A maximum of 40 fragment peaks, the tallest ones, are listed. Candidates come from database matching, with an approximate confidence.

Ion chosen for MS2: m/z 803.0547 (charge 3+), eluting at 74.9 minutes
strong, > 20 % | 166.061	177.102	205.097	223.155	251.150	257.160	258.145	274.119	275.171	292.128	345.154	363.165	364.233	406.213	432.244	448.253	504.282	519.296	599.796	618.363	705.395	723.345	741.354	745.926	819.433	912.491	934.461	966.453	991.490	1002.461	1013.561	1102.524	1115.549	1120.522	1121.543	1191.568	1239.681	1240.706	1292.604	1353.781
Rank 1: FGSAIAGSHSSITAEGDNSVLMQK
Match confidence: very strong, 99%
Molecular formula: C101H163N29O37S | Mass error: -2.6 ppm | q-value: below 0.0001 | Taxon: Nematostella vectensis | Order taken from the database: F1-G2, A6-S11, Q23-K24
Marked peaks: 275.17 = y2 | 406.21 = y3 | 519.30 = y4 | 618.36 = y5 | 705.40 = y6 | 819.43 = y7 | 934.46 = y8 | 991.49 = y9 | 1120.52 = y10 | 1191.57 = y11 | 1292.60 = y12 | 966.45 = y19++ | 205.10 = b2 | 292.13 = b3 | 363.17 = b4 | 1002.46 = b11 | 1115.55 = b12 | 257.16 = y2-H2O | 258.15 = y2-NH3 | 1102.52 = y10-H2O | 1121.54 = y23-H2O++ | 274.12 = b3-H2O | 345.15 = b4-H2O | 599.80 = b13-H2O++ | 177.10 = a2

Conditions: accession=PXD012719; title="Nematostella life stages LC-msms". The biological source of the sample is Nematostella vectensis. Proteins were proteolysed with trypsin. Spectra were acquired by HCD fragmentation; the instrument was Q Exactive.